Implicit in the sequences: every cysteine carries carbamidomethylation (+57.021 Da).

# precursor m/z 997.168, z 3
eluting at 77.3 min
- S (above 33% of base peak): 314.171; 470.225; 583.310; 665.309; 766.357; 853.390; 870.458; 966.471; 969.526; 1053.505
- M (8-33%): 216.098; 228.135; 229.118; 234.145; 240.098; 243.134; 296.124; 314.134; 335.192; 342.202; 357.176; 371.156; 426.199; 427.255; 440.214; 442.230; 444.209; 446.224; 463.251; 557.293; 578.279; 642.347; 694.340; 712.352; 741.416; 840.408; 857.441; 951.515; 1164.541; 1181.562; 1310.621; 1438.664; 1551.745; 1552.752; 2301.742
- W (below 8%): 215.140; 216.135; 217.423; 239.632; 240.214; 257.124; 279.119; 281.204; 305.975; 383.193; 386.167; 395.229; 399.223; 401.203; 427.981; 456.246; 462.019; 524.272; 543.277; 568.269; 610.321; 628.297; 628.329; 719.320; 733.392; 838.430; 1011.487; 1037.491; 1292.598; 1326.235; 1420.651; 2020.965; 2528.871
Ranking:
  AIELSQVEVPSEGVIEQQSLSTSDQTSK (confidence 0.99)
Modified residues: none
Theoretical neutral mass: 2988.4775 Da
Backbone bonds with an ion: 18 of 27
Precursor neutral mass: 2988.482 Da
Order taken from the database: A1-E3, S5-Q6, P10-V14, E16-Q17, S27-K28
Labelled peaks:
- 853.390: y8
- 1053.505: y10
- 314.171: b3
- 470.225: internal PSEGV
- 766.357: y7
- 665.309: y6
- 969.526: b9
- 870.458: b8
- 583.310: internal PSEGVI
- 966.471: y9
- 1438.664: y13
- 335.192: y3
- 741.416: b7
- 427.255: b4
- 243.134: internal IE
- 371.156: internal PSEG
- 463.251: y4
- 216.098: internal SQ
- 578.279: y5
- 234.145: y2
- 1181.562: y11
- 642.347: b6
- 314.134: internal PSE
- 1552.752: y14 isotope
- 229.118: internal VE
- 1164.541: y11-17
- 446.224: y4-17
- 444.209: internal SQVE
- 342.202: internal VIE
- 357.176: internal QVE
- 296.124: internal PSE-18
- 1551.745: y14
- 951.515: b9-18
- 228.135: internal QV
- 257.124: internal QQ
- 2020.965: y19
- 1292.598: y12-17
- 399.223: internal EGVI
- 386.167: internal EQQ
- 215.140: internal IE-28
- 216.135: y2-18
- 1420.651: y13-18
- 456.246: internal QVEV

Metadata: Digestion: trypsin. The mass spectrometer was Q Exactive.